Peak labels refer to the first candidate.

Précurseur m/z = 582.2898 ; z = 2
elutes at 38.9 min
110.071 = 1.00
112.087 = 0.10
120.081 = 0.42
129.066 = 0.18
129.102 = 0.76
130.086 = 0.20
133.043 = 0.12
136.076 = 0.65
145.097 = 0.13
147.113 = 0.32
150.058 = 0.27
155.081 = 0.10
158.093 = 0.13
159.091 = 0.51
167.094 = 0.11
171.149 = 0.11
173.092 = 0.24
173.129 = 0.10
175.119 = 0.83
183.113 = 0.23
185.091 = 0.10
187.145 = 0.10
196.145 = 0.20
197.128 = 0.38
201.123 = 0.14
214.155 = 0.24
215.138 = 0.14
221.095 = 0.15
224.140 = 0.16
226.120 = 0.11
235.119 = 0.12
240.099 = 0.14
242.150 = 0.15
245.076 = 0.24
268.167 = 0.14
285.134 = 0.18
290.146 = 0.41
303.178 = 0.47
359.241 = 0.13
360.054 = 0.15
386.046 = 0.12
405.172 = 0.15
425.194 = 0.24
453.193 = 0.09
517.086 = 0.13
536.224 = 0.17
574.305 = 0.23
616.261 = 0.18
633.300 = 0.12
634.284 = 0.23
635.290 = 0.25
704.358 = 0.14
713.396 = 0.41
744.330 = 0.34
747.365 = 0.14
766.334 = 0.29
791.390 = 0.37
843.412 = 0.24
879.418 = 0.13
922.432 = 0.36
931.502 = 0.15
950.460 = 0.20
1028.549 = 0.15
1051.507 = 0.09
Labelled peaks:
  175.119 y1+ +R
  359.241 y3+ +AL
  704.358 y6+ +TED
  791.390 y7+ +S
  922.432 y8+ +M
  242.150 b2+ +QL
  158.093 y1-NH3+
  224.140 b2-H2O+
  214.155 a2+
  112.087 immonium R-NH3
Candidate peptides:
#1 QLMSTEDALR (99%)
Modified residues: none | Molecular formula: C47H82N14O18S | Error: -0.2 ppm | Share of listed intensity explained: 17% | Cleavages seen: 5 of 9 | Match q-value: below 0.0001 | Protein match: CAP-Gly domain containing linker protein 2 (CLIP2, G1TE60) | Protein's organism: Oryctolagus cuniculus | Precursor neutral mass: 1162.565 Da | Order not fixed by the main ion series: Q1-L2, T5-D7, A8-L9

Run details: The sample was prepared from Oryctolagus cuniculus. Recorded for this sample: material: brain-derived extracellular vesicles. Proteolysis: trypsin. Measured on Orbitrap Exploris 240.